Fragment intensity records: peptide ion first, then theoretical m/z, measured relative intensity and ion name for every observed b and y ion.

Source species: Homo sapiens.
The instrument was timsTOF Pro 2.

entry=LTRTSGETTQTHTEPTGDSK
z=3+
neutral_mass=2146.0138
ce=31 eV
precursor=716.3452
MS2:
486.225 | 56 (y9^2+)
507.241 | 22 (y5)
600.778 | 48 (y11^2+)
604.294 | 49 (y6)
657.326 | 67 (b12^2+)
707.850 | 79 (b13^2+)
772.371 | 55 (b14^2+)
834.384 | 14 (y8)
957.445 | 100 (b18^2+)
1000.961 | 51 (b19^2+)
1072.491 | 14 (y10)
1075.538 | 48 (b10)
1176.585 | 44 (b11)

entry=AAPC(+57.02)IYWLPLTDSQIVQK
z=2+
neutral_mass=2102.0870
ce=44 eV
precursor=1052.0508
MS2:
275.171 | 30 (y2)
374.240 | 18 (y3)
400.165 | 40 (b4)
487.324 | 20 (y4)
513.249 | 37 (b5)
676.312 | 19 (b6)
702.414 | 27 (y6)
817.441 | 20 (y7)
862.392 | 45 (b7)
918.489 | 44 (y8)
975.476 | 51 (b8)
1031.573 | 21 (y9)
1072.528 | 8 (b9)
1128.626 | 100 (y10)
1185.613 | 16 (b10)
1241.710 | 18 (y11)
1286.660 | 6 (b11)
1427.789 | 11 (y12)
1590.853 | 25 (y13)
1616.778 | 8 (b14)

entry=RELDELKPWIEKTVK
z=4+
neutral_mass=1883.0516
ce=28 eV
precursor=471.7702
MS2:
246.181 | 24 (y2)
286.151 | 27 (b2)
347.229 | 38 (y3)
399.235 | 28 (b3)
475.324 | 16 (y4)
491.272 | 54 (b8^2+)
500.795 | 51 (y8^2+)
514.262 | 100 (b4)
564.842 | 82 (y9^2+)
584.311 | 78 (b9^2+)
604.366 | 17 (y5)
640.854 | 8 (b10^2+)
643.305 | 20 (b5)
685.906 | 35 (y11^2+)
705.375 | 22 (b11^2+)
717.451 | 33 (y6)
743.419 | 47 (y12^2+)
756.389 | 23 (b6)
769.422 | 40 (b12^2+)
869.480 | 20 (b14^2+)
884.484 | 13 (b7)
903.530 | 20 (y7)
1000.583 | 11 (y8)

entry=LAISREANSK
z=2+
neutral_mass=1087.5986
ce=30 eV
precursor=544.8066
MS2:
541.346 | 72 (b5)
670.388 | 69 (b6)
704.369 | 28 (y6)
741.425 | 17 (b7)
791.401 | 100 (y7)
855.468 | 62 (b8)
904.485 | 92 (y8)
942.500 | 54 (b9)
975.522 | 59 (y9)

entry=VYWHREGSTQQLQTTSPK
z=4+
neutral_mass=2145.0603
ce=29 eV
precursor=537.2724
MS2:
244.166 | 56 (y2)
432.245 | 76 (y4)
508.241 | 79 (b8^2+)
515.780 | 59 (y9^2+)
533.293 | 100 (y5)
558.765 | 56 (b9^2+)
586.277 | 45 (b4)
622.794 | 85 (b10^2+)
661.352 | 58 (y6)
686.823 | 69 (b11^2+)
743.365 | 19 (b12^2+)
774.436 | 57 (y7)
807.395 | 65 (b13^2+)
871.421 | 52 (b6)
902.494 | 52 (y8)
908.442 | 51 (b15^2+)
1000.485 | 54 (b17^2+)
1116.522 | 34 (b9)
1244.581 | 37 (b10)

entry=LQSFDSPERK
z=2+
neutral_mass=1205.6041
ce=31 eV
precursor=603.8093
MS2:
242.150 | 88 (b2)
591.277 | 97 (b5)
616.341 | 84 (y5)
731.368 | 100 (y6)
878.437 | 53 (y7)
965.469 | 61 (y8)

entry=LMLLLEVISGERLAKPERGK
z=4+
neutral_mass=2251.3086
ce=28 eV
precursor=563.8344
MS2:
245.132 | 54 (b2)
358.216 | 52 (b3)
471.300 | 36 (b4)
586.331 | 25 (y5)
592.349 | 25 (y10^2+)
620.860 | 47 (y11^2+)
664.376 | 74 (y12^2+)
713.427 | 32 (b6)
714.426 | 43 (y6)
720.918 | 100 (y13^2+)
770.452 | 49 (y14^2+)
812.495 | 23 (b7)
834.973 | 54 (y15^2+)
891.515 | 93 (y16^2+)
948.057 | 37 (y17^2+)
1004.599 | 56 (y18^2+)

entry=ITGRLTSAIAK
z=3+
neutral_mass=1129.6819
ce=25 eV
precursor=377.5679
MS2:
402.271 | 17 (y4)
428.262 | 24 (b4)
458.782 | 42 (y9^2+)
489.303 | 24 (y5)
509.306 | 100 (y10^2+)
590.351 | 6 (y6)
703.435 | 14 (y7)
729.425 | 17 (b7)
800.462 | 78 (b8)

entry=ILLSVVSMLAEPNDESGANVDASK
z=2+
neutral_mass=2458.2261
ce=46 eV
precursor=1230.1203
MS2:
234.145 | 66 (y2)
305.182 | 41 (y3)
420.209 | 73 (y4)
519.277 | 11 (y5)
526.360 | 50 (b5)
625.428 | 30 (b6)
633.320 | 39 (y6)
704.357 | 71 (y7)
712.460 | 42 (b7)
761.379 | 35 (y8)
843.501 | 42 (b8)
956.585 | 54 (b9)
1027.622 | 35 (b10)
1092.480 | 11 (y11)
1156.665 | 54 (b11)
1303.576 | 100 (y13)
1432.619 | 40 (y14)
1503.656 | 27 (y15)
1611.830 | 40 (b15)
1616.740 | 22 (y16)

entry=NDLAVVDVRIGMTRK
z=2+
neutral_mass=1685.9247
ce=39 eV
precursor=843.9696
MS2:
343.161 | 100 (b3)
414.198 | 87 (b4)
592.324 | 89 (y5)
612.335 | 41 (b6)
705.408 | 52 (y6)
727.362 | 52 (b7)
826.430 | 87 (b8)

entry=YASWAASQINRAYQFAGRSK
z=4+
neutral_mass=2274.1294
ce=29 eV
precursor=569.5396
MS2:
322.140 | 33 (b3)
447.267 | 56 (y4)
518.305 | 59 (y5)
579.256 | 31 (b5)
624.810 | 74 (b11^2+)
649.342 | 49 (y11^2+)
650.293 | 30 (b6)
660.328 | 23 (b12^2+)
665.373 | 44 (y6)
705.884 | 89 (y12^2+)
769.913 | 55 (y13^2+)
793.432 | 55 (y7)
813.429 | 36 (y14^2+)
848.948 | 100 (y15^2+)
884.466 | 71 (y16^2+)
977.506 | 52 (y17^2+)
1248.612 | 22 (b11)